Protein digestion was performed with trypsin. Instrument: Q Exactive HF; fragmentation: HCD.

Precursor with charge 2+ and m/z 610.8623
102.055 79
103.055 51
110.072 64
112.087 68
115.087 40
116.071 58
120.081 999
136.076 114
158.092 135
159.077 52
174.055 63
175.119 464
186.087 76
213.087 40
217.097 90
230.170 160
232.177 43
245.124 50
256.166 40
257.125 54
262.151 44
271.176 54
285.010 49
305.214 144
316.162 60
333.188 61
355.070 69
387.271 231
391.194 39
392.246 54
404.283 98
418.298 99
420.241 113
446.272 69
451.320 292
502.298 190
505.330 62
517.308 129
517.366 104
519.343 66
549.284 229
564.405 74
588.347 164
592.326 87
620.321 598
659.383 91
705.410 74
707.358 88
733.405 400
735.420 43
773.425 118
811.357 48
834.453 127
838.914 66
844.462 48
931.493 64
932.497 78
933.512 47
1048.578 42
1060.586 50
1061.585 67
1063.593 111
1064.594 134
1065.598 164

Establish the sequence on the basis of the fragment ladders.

The precursor m/z of 610.8623 at charge 2+ translates to a neutral mass of 1219.710 Da.

y ions: C-terminus first, starting mass water plus a proton (19.018):
y1 175.119: +156.101 = R
y3 387.271: +212.152 = a gap, perhaps L/I + V
y4 502.298: +115.027 = D
Going from the last y ion to the whole peptide (MH+): 718.42 = residues not identified by this step

b series read N-terminus first; origin at a proton (1.007):
b1 392.246: +391.239 = S with the terminal +304.21
b2 505.330: +113.084 = L/I
b 834.453: +329.123 = residues not identified by this step
b 933.512: +99.059 = V
Subtracting water and the last b ion from MH+: 269.19 = a gap, perhaps L/I + R

Across the two ladders, b 505.330 to the complement of y 502.298: 214.10 = a gap, perhaps D + V
Across the two ladders, b 933.512 to the complement of y 175.119: 113.09 = L/I

The steps fix [+304.2071]-SL[gap 214.10]DVLR, where a mass stands for residues that they leave open. Any L could be I.

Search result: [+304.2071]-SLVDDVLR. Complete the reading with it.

The gap of 214.10 is VD, calculated 214.095.
Peptide mass: 1219.710 Da (calculated).

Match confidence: confident
Peak identities: 175.119 = y1, 387.271 = y3, 502.298 = y4, 305.214 = intact tag, 158.092 = y1-NH3, 834.453 = b5, 112.087 = immonium R-NH3, 505.330 = b2, 271.176 = y2-NH3, 392.246 = b1, 933.512 = b6